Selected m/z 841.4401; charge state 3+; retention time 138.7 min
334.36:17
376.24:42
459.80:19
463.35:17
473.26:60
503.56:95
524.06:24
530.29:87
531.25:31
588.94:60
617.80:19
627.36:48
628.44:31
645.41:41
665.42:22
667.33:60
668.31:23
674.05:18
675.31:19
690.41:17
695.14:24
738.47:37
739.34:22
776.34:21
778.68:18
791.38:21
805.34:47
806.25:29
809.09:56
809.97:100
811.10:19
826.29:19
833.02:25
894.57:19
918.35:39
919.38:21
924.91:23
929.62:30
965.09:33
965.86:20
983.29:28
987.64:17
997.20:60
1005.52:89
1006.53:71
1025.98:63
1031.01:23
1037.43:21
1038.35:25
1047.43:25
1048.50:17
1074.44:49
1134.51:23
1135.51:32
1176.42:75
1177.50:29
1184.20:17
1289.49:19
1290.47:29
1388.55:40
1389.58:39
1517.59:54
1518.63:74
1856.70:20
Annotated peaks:
376.24: y1
473.26: y2
530.29: y3
667.33: y4
334.36: y4 2+
1005.52: y8
1134.51: y9
617.80: y10 2+
674.05: y11 2+
805.34: b5
918.35: b6
459.80: b6 2+
1047.43: b7
1176.42: b8
1289.49: b9
645.41: b9 2+
1388.55: b10
695.14: b10 2+
1517.59: b11
997.20: b16 2+
1025.98: b17 2+
1074.44: b18 2+
791.38: y6-H2O
738.47: y5 or y12 2+
531.25: y3 isotope
668.31: y4 isotope
806.25: b5 isotope
919.38: b6 isotope
1006.53: y8 isotope
1048.50: b7 isotope
1177.50: b8 isotope
1389.58: b10 isotope
Best candidate: [+229.1629]-DTS[+27.9949]EDIEELVEPVAAHGPK[+229.1629]
Confidence: 0.55
Close rivals: [+229.1629]-DT[+27.9949]SEDIEELVEPVAAHGPK[+229.1629] (0.35)
The fragments leave the site open.
Source protein: 26S proteasome non-ATPase regulatory subunit 1 (PSMD1, Q99460)
Species: Homo sapiens

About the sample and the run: Species: Homo sapiens. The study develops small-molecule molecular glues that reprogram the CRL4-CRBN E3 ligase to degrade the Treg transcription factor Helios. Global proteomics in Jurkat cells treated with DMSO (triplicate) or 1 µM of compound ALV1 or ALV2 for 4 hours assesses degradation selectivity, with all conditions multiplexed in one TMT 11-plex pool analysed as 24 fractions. The enzyme used for digestion was trypsin. Instrument: Orbitrap Fusion Lumos, CID. Fragment masses are of low resolution, good to about 0.5 m/z.